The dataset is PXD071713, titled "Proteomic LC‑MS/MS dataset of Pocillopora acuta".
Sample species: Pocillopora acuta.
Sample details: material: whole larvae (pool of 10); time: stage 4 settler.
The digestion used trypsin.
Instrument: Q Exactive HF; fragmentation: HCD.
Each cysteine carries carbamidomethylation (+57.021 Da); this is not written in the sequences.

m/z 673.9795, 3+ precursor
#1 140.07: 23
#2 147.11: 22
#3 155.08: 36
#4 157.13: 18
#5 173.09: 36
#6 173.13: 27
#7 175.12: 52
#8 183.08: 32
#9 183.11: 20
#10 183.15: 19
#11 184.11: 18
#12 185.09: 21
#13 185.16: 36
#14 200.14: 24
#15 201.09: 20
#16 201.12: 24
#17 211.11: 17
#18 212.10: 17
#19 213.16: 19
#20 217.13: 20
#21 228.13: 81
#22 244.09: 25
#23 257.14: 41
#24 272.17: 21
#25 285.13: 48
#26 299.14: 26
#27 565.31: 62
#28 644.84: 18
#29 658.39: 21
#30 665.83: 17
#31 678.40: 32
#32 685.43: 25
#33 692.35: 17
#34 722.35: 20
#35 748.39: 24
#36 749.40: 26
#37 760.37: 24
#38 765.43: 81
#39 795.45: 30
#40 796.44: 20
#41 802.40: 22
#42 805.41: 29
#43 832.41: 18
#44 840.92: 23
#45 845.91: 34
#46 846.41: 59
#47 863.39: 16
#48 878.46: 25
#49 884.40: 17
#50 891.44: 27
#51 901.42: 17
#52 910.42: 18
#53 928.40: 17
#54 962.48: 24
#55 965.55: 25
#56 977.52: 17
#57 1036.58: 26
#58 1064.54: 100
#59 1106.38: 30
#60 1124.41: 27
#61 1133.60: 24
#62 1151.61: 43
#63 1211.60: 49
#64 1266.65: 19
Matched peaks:
173.09	a2
175.12	y1
183.08	b2-H2O
201.09	b2
565.31	y4
644.84	y11^2
678.40	y5
748.39	y6-NH3
765.43	y6
802.40	y14^2
845.91	y15^2
846.41	y15^2 13C
901.42	y16-H2O^2
910.42	y16^2
965.55	y8
1036.58	y9
1124.41	b11-H2O
1133.60	y10-H2O
1151.61	y10
Top candidate: EAESDEAHDASLSLNLYR (prob. 0.99)
Elemental formula: C84H130N24O34
Theoretical neutral mass: 2018.9181 Da
Observed mass: 2018.917 Da
Stretches of unproven order: E1-A2, D5-A7, S11-L12, N15-Y17